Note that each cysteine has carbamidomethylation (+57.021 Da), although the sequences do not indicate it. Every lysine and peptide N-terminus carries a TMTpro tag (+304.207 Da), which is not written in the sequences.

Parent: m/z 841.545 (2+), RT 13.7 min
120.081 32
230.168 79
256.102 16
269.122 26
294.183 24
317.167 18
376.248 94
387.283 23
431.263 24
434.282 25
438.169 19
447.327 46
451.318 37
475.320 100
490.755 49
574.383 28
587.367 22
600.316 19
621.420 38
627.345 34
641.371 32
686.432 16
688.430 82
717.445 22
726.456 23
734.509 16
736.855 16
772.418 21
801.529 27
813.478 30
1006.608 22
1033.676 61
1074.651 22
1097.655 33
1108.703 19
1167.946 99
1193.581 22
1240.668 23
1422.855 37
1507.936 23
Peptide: AVVNIFLVAK
Assignment confidence: 99%
Chemical formula: C68[13C]14H138N14[15N]4O18 | Calculated monoisotopic mass: 1681.0788 Da | Matched intensity: 37% | Backbone bonds with an ion: 7 of 9 | Protein: Vesicular inhibitory amino acid transporter (SLC32A1, Q9H598) | Protein positions: 380-389 | Protein's organism: Homo sapiens | Measured neutral mass: 1681.075 Da
Ions assigned: 120.081 = imm(F) | 376.248 = b1 | 431.263 = int FLVA | 447.327 = a2 | 451.318 = y1 | 475.320 = b2 | 574.383 = b3 | 621.420 = y3 | 688.430 = b4 | 734.509 = y4 | 1108.703 = y7

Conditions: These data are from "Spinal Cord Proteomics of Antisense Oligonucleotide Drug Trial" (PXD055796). Organism of origin: Homo sapiens. Recorded for this sample: run type: fraction series; material: spinal cord tissue; extract: high-pH reversed-phase peptide fraction; fraction: 57. The protease used was trypsin. Fragmentation was carried out by HCD, with Orbitrap Astral as the instrument.